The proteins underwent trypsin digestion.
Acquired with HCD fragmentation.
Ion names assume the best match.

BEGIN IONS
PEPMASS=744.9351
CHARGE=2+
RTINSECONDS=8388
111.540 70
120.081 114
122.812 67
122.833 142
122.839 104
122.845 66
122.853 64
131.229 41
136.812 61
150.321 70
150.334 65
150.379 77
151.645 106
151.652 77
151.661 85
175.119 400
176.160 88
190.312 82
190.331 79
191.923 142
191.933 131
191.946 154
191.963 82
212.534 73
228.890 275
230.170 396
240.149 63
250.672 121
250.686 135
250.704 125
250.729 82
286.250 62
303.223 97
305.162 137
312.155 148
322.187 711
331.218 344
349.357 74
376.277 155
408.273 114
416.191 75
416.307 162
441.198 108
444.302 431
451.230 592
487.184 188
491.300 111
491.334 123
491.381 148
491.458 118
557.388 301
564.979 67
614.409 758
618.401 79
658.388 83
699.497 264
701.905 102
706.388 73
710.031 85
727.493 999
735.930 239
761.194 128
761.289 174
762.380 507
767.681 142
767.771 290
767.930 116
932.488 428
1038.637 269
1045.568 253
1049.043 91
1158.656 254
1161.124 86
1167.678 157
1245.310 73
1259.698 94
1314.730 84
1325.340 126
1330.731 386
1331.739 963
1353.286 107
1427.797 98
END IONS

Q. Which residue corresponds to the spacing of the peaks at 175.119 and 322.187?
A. A gap of 147.068 fits phenylalanine (F), residue mass 147.068.

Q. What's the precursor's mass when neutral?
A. 1487.856 Da, the result of (m/z minus 1.00728) times 2.

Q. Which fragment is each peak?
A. 175.12 y1 | 322.19 y2 | 451.23 y3 | 762.38 y6 | 932.49 y8 | 1045.57 y9 | 1158.66 y10 | 331.22 b1 | 444.30 b2 | 557.39 b3 | 614.41 b4 | 727.49 b5 | 1038.64 b8 | 1167.68 b9 | 305.16 y2-NH3 | 303.22 a1 | 416.31 a2 | 699.50 a5 | 735.93 parent-H2O++ | 312.16 int(PVD) | 441.20 int(PVDE) | 120.08 Imm-F | 230.17 tag ion

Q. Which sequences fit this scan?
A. [TMT6plex]-TLLGIPVDEFR
Reliability: confident
Could also be: none close

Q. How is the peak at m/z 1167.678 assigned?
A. Identity of m/z 1167.678: b9 - the first 9 residues (TLLGIPVDE), charge 1+.

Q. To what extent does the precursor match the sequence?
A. Theoretical m/z 744.9348; mass error +0.4 ppm.